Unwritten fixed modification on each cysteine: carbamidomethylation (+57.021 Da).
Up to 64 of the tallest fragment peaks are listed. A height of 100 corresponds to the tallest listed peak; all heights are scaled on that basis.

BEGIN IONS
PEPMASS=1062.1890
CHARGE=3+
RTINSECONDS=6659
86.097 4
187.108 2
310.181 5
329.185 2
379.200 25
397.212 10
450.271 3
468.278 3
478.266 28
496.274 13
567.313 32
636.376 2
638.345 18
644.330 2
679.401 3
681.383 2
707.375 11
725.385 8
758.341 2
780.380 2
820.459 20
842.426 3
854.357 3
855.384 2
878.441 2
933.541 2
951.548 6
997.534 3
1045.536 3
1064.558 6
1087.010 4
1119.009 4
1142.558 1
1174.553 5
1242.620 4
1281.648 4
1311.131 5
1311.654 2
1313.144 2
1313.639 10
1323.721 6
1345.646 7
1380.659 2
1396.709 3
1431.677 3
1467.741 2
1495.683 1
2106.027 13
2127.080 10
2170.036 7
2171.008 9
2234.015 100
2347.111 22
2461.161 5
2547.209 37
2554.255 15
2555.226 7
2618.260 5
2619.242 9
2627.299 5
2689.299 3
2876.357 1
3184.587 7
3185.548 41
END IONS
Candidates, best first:
* (pyro)-QVVSVAASLIPFLEHDDANRALM(ox)GSNM(ox)QR (prob. 90%)
Modified residues: cyclisation to pyroglutamate on the N-terminus, oxidation on M23 and oxidation on M27
Elemental formula: C135H218N40O45S2
Backbone bonds with an ion: 11 of 28
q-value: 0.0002
Taxon: Pseudomonas fluorescens
Measured neutral mass: 3183.545 Da
Order not fixed by the main ion series: Q1-V3, P11-D16, A18-S25, N26-R29
What each peak is: {"1380.659": "y(12)", "1495.683": "y(13)", "2234.015": "y(19)", "2347.111": "y(20)", "2547.209": "y(22)", "2618.260": "y(23)", "2689.299": "y(24)", "310.181": "b(3)", "397.212": "b(4)", "496.274": "b(5)", "567.313": "b(6)", "638.345": "b(7)", "725.385": "b(8)", "951.548": "b(10)", "1311.131": "b(25)²⁺", "1431.677": "y(13)-CH4SO", "2554.255": "y(23)-CH4SO", "379.200": "b(4)-H2O", "478.266": "b(5)-H2O", "707.375": "b(8)-H2O", "820.459": "b(9)-H2O", "933.541": "b(10)-H2O", "1064.558": "b(20)-H2O²⁺", "187.108": "internal VS", "329.185": "internal SVAA", "86.097": "immonium L/I", "2619.242": "y(23)+i"}

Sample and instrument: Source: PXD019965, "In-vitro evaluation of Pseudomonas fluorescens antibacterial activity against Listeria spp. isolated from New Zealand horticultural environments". Species sampled: Pseudomonas fluorescens. Conditions of this sample: material: cells; medium: BHI broth; time: 24 h growth; extract: whole-cell lysate, tryptic digest. Proteolysis: trypsin. The spectra were recorded on TripleTOF 6600.